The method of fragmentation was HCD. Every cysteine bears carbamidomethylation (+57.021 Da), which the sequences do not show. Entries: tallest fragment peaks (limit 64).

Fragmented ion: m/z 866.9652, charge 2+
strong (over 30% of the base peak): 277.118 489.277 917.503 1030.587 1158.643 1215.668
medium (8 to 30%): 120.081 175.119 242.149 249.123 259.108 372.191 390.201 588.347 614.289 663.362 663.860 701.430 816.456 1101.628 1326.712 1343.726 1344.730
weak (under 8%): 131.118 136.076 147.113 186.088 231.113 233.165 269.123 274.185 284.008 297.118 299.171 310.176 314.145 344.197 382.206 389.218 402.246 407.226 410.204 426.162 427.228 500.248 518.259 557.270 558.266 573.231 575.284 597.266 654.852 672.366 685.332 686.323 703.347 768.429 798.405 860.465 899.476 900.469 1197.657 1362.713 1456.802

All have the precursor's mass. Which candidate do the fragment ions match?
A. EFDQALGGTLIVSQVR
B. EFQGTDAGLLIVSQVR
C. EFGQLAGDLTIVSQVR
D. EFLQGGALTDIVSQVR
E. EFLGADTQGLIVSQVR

Answer D: EFLQGGALTDIVSQVR.

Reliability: almost certain, 99%
Matched peaks: 1215.67 is y12 | 917.50 is y8 | 277.12 is b2 | 1030.59 is y9 | 1158.64 is y11 | 489.28 is y4 | 249.12 is a2 | 816.46 is y7 | 588.35 is y5 | 701.43 is y6 | 1101.63 is y10 | 1344.73 is y13 iso1 | 242.15 is internal-LQ | 1343.73 is y13 | 372.19 is b3-18 | 175.12 is y1 | 663.86 is y13-17(2+) | 663.36 is y13-18(2+) | 1326.71 is y13-17 | 259.11 is b2-18 | 120.08 is imm. F | 614.29 is b6-18 | 390.20 is b3 | 557.27 is b5-18 | 685.33 is b7-18 | 389.22 is internal-FLQ | 274.19 is y2 | 500.25 is b4-18 | 299.17 is internal-LQG | 314.15 is internal-QGGA | 402.25 is y3 | 575.28 is b5 | 186.09 is internal-QG | 703.35 is b7 | 518.26 is b4 | 1456.80 is y14 | 672.37 is y13(2+) | 1197.66 is y12-18 | 900.47 is y8-17 | 798.41 is b8-18